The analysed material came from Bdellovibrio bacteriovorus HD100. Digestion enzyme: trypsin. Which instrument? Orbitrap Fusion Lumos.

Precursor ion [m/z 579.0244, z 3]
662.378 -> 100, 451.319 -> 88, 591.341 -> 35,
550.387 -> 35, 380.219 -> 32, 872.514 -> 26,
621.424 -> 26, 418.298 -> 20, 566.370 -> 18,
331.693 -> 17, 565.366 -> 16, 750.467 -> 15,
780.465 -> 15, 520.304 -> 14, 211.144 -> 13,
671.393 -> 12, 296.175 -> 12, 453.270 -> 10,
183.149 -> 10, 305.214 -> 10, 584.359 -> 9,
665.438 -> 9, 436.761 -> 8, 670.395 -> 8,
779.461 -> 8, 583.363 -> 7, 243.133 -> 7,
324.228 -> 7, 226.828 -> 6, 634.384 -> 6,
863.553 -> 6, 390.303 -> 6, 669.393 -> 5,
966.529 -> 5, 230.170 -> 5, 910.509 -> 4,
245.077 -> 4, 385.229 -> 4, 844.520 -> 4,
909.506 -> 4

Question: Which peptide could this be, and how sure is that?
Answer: [TMTpro]-SQAAPLLEAVK[TMTpro] (confidence 0.99)

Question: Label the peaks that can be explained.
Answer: 183.149: internal PL-CO; 211.144: internal PL; 243.133: internal LE; 305.214: tag ion; 324.228: internal PLL; 451.319: y1; 453.270: internal PLLE; 520.304: b2; 550.387: y2; 591.341: b3; 621.424: y3; 634.384: a4; 662.378: b4; 750.467: y4; 844.520: a6; 863.553: y5; 872.514: b6

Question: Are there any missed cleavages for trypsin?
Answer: No site was missed.